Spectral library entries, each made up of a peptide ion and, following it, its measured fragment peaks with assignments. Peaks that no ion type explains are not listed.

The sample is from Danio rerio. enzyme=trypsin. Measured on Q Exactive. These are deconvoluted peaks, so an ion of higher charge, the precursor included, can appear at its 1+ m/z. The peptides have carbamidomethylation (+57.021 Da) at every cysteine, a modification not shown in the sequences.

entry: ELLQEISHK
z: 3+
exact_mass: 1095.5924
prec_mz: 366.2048
ms2:
  101.071: 101  # immonium Q
  101.108: 43  # immonium K
  102.055: 146  # a1
  110.071: 417  # immonium H
  129.102: 492  # y1-18
  130.086: 294  # y1-17
  147.113: 475  # y1
  215.139: 239  # a2
  225.123: 204  # b2-18
  242.647: 39  # y4^2+
  243.133: 38  # b2
  284.171: 200  # y2
  362.192: 248  # y6-18^2+
  466.274: 38  # y4-18
  484.287: 179  # y4
  595.318: 280  # y5-18
  724.362: 999  # y6-17
  741.384: 116  # y6
  854.471: 196  # y7
Conf.: 99%

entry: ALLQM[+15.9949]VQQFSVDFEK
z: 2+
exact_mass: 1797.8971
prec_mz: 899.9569
ms2:
  101.072: 261  # immonium Q
  102.056: 97  # immonium E
  120.081: 686  # immonium F
  129.102: 428  # y1-18
  130.086: 298  # y1-17
  147.113: 594  # y1
  157.133: 563  # a2
  185.128: 999  # b2
  187.108: 102  # int(SV)
  207.112: 96  # int(FS-28)
  219.115: 83  # int(M[+15.9949]V-28)
  227.176: 55  # int(LL)
  228.134: 101  # int(VQ)
  235.107: 139  # int(FS)
  242.150: 586  # int(LQ)
  247.110: 80  # int(M[+15.9949]V)
  257.125: 129  # int(QQ)
  258.145: 209  # y2-18
  276.103: 156  # int(QM[+15.9949])
  276.156: 255  # y2
  298.212: 311  # b3
  302.135: 76  # int(SVD)
  375.168: 175  # int(QM[+15.9949]V)
  389.184: 153  # int(LQM[+15.9949])
  423.223: 338  # y3
  426.270: 67  # b4
  449.203: 59  # int(FSVD)
  503.229: 78  # int(QM[+15.9949]VQ)
  538.250: 713  # y4
  573.306: 134  # b5
  608.376: 57  # b6-64
  637.321: 195  # y5
  672.375: 106  # b6
  724.351: 652  # y6
  855.426: 87  # y14-18^2+
  871.416: 603  # y7
  928.489: 56  # b8
  982.450: 245  # y8-17
  999.475: 455  # y8
  1109.519: 112  # y9-18
  1110.508: 507  # y9-17
  1127.534: 600  # y9
  1226.599: 631  # y10
  1309.647: 297  # y11-64
  1373.639: 270  # y11
  1483.687: 337  # y12-18
  1484.659: 71  # y12-17
  1501.685: 73  # y12
Conf.: 99%

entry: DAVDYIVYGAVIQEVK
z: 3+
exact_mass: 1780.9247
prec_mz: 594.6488
ms2:
  101.071: 16  # immonium Q
  129.066: 23  # int(GA)
  129.102: 70  # y1-18
  130.086: 64  # y1-17
  136.076: 999  # immonium Y
  143.118: 59  # int(AV-28)
  147.113: 118  # y1
  159.076: 300  # a2
  171.113: 44  # int(AV)
  185.165: 91  # int(IV-28)
  187.071: 301  # b2
  193.097: 21  # int(YG-28)
  201.124: 17  # int(EV-28)
  213.160: 68  # int(IV)
  215.102: 24  # int(VD)
  221.092: 110  # int(YG)
  228.134: 77  # int(GAV)
  229.118: 28  # int(EV)
  242.150: 59  # int(IQ)
  246.181: 61  # y2
  251.103: 84  # int(DY-28)
  279.097: 173  # int(DY)
  286.140: 133  # b3
  292.129: 64  # int(YGA)
  341.218: 38  # int(VIQ)
  357.176: 46  # int(QEV)
  357.214: 71  # y3-18
  371.193: 65  # int(IQE)
  375.224: 86  # y3
  378.166: 76  # int(VDY)
  391.198: 47  # int(VYGA)
  392.181: 139  # int(DYI)
  401.167: 143  # b4
  449.203: 21  # int(AVDY)
  470.262: 52  # int(VIQE)
  485.277: 57  # y4-18
  486.255: 100  # y4-17
  491.250: 81  # int(VDYI)
  536.235: 65  # a5
  564.230: 191  # b5
  616.365: 362  # y5
  649.316: 41  # a6
  677.312: 164  # b6
  715.432: 187  # y6
  776.377: 62  # b7
  786.468: 103  # y7
  843.493: 504  # y8
  1006.554: 340  # y9
  1105.624: 60  # y10
Conf.: 99%